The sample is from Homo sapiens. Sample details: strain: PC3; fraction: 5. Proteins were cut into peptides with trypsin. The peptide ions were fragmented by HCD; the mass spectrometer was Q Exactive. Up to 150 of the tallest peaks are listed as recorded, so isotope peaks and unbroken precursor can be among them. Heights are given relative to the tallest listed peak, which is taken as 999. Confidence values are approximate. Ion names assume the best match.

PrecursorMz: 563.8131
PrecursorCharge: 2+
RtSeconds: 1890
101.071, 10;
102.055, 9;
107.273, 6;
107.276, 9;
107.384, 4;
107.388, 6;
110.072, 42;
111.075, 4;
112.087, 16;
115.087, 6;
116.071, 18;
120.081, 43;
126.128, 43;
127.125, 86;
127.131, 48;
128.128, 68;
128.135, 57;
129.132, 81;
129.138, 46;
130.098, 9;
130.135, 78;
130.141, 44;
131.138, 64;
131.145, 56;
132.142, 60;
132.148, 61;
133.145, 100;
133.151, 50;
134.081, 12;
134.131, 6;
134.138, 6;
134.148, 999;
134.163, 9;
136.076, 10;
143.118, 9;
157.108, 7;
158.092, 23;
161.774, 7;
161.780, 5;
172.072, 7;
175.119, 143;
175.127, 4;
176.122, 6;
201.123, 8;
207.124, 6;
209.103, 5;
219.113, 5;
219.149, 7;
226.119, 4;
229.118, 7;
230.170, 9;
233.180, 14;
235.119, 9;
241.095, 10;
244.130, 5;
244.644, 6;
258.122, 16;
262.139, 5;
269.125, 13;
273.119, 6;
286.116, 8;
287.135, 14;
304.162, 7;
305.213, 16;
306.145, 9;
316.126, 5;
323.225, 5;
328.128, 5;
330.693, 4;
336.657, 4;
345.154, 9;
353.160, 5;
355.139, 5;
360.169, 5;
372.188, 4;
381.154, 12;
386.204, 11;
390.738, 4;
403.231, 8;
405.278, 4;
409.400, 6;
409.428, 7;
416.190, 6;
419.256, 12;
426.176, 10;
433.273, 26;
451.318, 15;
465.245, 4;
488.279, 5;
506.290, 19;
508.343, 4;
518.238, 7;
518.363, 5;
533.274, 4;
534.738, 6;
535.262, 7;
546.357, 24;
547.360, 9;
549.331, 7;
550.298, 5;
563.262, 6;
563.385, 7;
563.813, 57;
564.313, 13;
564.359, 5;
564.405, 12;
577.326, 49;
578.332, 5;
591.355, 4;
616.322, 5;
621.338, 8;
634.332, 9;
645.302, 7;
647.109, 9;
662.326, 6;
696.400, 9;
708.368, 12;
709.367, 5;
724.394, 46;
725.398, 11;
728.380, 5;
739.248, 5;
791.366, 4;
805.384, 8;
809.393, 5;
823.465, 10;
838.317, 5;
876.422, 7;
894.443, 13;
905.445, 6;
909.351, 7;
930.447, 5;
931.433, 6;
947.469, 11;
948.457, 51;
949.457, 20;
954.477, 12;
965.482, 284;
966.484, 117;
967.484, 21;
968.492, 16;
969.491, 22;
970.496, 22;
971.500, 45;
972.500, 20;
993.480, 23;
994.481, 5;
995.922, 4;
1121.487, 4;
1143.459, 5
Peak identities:
175.119 → y1
304.162 → y2
403.231 → y3
550.298 → y4
621.338 → y5
708.368 → y6
419.256 → b1
506.290 → b2
577.326 → b3
724.394 → b4
823.465 → b5
157.108 → y1-H2O
158.092 → y1-NH3
287.135 → y2-NH3
386.204 → y3-NH3
533.274 → y4-NH3
488.279 → b2-H2O
549.331 → a3
696.400 → a4
563.813 → precursor²⁺
306.145 → internal SAF
102.055 → imm. E
112.087 → imm. R-NH3
120.081 → imm. F
305.213 → whole tag
126.128 → reporter
127.125 → reporter
127.131 → reporter
128.128 → reporter
128.135 → reporter
129.132 → reporter
129.138 → reporter
130.135 → reporter
130.141 → reporter
131.138 → reporter
131.145 → reporter
132.142 → reporter
132.148 → reporter
133.145 → reporter
133.151 → reporter
134.148 → reporter
176.122 → y1 iso1
564.313 → precursor²⁺ iso1
578.332 → b3 iso1
709.367 → y6 iso1
725.398 → b4 iso1
Peptide: [TMTpro]-NSAFVER
ID confidence: almost certain
Runners-up: -
Calculated mass: 1125.6103 Da
Matched intensity: 65%
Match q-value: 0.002
Measured neutral mass: 1125.612 Da
Specificity: one end was not made by the enzyme